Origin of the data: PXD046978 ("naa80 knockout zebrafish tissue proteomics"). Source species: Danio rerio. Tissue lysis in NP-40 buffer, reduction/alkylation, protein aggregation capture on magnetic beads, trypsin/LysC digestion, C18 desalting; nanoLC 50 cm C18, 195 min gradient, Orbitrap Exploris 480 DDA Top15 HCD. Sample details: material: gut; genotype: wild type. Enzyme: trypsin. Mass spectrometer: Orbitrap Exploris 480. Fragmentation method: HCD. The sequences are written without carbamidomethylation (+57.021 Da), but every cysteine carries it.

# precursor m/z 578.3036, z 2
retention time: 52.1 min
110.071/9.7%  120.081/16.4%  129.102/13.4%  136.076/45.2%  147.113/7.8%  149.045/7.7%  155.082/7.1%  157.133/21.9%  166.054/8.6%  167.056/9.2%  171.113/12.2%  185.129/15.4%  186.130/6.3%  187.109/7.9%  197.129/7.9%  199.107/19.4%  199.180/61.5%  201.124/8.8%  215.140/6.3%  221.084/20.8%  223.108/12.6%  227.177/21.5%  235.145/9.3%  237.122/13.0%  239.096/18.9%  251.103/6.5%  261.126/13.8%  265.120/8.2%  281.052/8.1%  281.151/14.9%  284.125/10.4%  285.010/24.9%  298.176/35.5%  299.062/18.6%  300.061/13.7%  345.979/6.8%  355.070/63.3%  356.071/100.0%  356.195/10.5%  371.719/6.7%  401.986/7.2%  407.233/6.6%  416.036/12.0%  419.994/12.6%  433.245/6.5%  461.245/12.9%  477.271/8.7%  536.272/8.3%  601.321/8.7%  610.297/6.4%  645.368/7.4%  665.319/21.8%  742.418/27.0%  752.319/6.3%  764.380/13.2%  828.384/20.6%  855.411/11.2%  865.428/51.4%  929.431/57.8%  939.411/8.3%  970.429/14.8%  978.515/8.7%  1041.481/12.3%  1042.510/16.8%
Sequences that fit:
1. ILTYEEM[Oxidation]IK (99%)
Modifications: oxidation on M7
Calculated mass: 1154.5893 Da
Error: +2.9 ppm
Explained intensity: 33%
Bond coverage: 7 of 8
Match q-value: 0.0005
Observed mass: 1154.593 Da
Peak assignments:
* 129.10 = y1-H2O
* 136.08 = imm. Y
* 147.11 = y1
* 199.18 = a2
* 227.18 = b2
* 407.23 = y3
* 536.27 = y4
* 601.32 = y5-CH4SO
* 665.32 = y5
* 764.38 = y6-CH4SO
* 828.38 = y6
* 865.43 = y7-CH4SO
* 929.43 = y7
* 978.52 = y8-CH4SO
* 1042.51 = y8